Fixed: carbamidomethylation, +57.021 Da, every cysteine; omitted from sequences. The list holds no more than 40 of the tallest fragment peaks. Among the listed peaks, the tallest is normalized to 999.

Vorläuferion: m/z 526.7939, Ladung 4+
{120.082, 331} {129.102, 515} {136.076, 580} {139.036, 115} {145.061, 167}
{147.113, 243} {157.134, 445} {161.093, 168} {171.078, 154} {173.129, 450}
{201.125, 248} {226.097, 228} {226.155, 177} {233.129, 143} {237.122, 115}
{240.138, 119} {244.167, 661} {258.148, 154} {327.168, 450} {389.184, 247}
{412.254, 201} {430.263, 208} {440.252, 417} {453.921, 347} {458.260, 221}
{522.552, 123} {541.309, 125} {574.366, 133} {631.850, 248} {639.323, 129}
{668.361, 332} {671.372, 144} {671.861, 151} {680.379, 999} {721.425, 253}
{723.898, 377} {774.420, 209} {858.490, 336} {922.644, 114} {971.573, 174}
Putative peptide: SGISIVTSPYQIHFTKTPK
How sure: 99%
Alternative assignments: n/a
Modifications: none
Calculated monoisotopic mass: 2103.1364 Da
Share of listed intensity explained: 77%
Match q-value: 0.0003
Measured neutral mass: 2103.146 Da
Order taken from the database: S1-G2, S4-I5, Y10-Q11, T15-T17
Peak labels: F immonium = 120.082 | y1-H2O+ = 129.102 | Y immonium = 136.076 | b2+ = 145.061 | y1+ = 147.113 | internal IS-CO = 173.129 | internal IS = 201.125 | y2-H2O+ = 226.155 | b3-H2O+ = 240.138 | y2+ = 244.167 | b3+ = 258.148 | b4-H2O+ = 327.168 | internal PYQ = 389.184 | b5-H2O+ = 440.252 | y11+++ = 453.921 | b5+ = 458.260 | y9-H2O++ = 541.309 | y5+ = 574.366 | y10++ = 631.850 | y11-H2O++ = 671.372 | y11-NH3++ = 671.861 | y11++ = 680.379 | y6+ = 721.425 | y12++ = 723.898 | y13++ = 774.420 | y7+ = 858.490 | y8+ = 971.573

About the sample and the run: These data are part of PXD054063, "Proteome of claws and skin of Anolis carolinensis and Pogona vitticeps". Species listed for the study: Anolis carolinensis and Pogona vitticeps. Proteolytic enzyme: trypsin. Spectra were acquired by HCD fragmentation; the instrument was Orbitrap Exploris 480.